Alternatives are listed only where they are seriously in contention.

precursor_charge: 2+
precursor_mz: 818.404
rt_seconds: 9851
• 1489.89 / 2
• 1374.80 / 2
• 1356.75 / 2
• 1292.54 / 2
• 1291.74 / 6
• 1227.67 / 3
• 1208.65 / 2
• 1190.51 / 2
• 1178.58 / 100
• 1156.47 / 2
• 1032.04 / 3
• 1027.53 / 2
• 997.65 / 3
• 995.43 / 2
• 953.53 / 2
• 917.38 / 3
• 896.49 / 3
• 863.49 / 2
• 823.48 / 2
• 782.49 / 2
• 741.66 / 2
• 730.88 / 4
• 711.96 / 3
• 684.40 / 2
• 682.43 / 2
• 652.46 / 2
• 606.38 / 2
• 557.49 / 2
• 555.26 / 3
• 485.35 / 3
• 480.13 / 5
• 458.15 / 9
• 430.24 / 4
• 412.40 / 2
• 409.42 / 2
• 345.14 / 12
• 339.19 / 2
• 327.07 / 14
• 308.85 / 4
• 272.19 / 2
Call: GTWLPEETIEAFDK
Probability: 0.99
Formula: C75H110N16O25
Assignments: y3+ +FDK at 409.42; y4+ +A at 480.13; y7++ +TIE at 412.40; y10+ +PEE at 1178.58; y11+ +L at 1291.74; b3+ +GTW at 345.14; b4+ +L at 458.15; b5+ +P at 555.26; b6+ +E at 684.40; b9+ +ETI at 1027.53; b10+ +E at 1156.47; b11+ +A at 1227.67; b12+ +F at 1374.80; b3-H2O+ at 327.07; b8-H2O+ at 896.49; b12-H2O+ at 1356.75; a4+ at 430.24

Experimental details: Biological source: Leishmania donovani. Conditions of this sample: strain: HU3; material: promastigote cells; time: mid-logarithmic growth phase; medium: RPMI with 10% fetal bovine serum and hemin. The digestion used trypsin. Acquisition instrument: LTQ Orbitrap Velos. Expect fragment mass errors of up to 0.5 m/z.